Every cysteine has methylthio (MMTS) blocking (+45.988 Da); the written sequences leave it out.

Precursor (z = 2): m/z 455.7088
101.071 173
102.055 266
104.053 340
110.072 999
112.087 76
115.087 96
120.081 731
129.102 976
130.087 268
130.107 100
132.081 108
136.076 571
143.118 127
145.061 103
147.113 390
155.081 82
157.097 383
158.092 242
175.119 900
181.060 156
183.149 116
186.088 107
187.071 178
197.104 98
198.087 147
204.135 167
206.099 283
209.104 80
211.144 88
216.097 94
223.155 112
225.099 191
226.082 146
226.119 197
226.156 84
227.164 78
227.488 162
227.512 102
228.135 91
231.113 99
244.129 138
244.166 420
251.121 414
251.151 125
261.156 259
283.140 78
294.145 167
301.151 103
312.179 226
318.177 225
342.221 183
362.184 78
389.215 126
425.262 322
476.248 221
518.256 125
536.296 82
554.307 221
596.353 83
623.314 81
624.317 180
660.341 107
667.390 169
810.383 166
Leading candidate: MFNAENGK
Probability correct: 0.98
Not ruled out: none close
Modifications: none; Elemental formula: C38H59N11O13S; Error: +1.8 ppm; Explained intensity: 29%; Cleavages seen: 4 of 7; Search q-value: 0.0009; Protein: Transaldolase (TALDO1, P37837); Protein positions: 330-337; Taxon: Homo sapiens; Observed mass: 909.403 Da; Residues whose order the peaks leave open: M1-N3, A4-E5
Marked peaks: 147.113 (y1 +K); 204.135 (y2 +G); 318.177 (y3 +N); 518.256 (y5 +AE); 129.102 (y1-H2O); 130.087 (y1-NH3); 301.151 (y3-NH3); 251.121 (a2); 102.055 (Imm-E); 104.053 (Imm-M); 120.081 (Imm-F); 130.107 (y1-H2O iso1)

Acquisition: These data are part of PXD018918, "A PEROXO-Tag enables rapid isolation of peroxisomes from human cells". Source species: Homo sapiens. The study introduces a peroxisome-targeted 3XHA epitope tag (PEROXO-Tag) and an anti-HA immunoprecipitation workflow for rapid isolation of peroxisomes from HEK293T cells, characterised by proteomics. Sample conditions: strain: HEK293T; material: whole-cell lysate; extract: none (whole-cell digest); pool: Control-PEROXO and HA-PEROXO cells combined, high pH fractionated. Cleaved with trypsin. MS instrument: Q Exactive HF-X.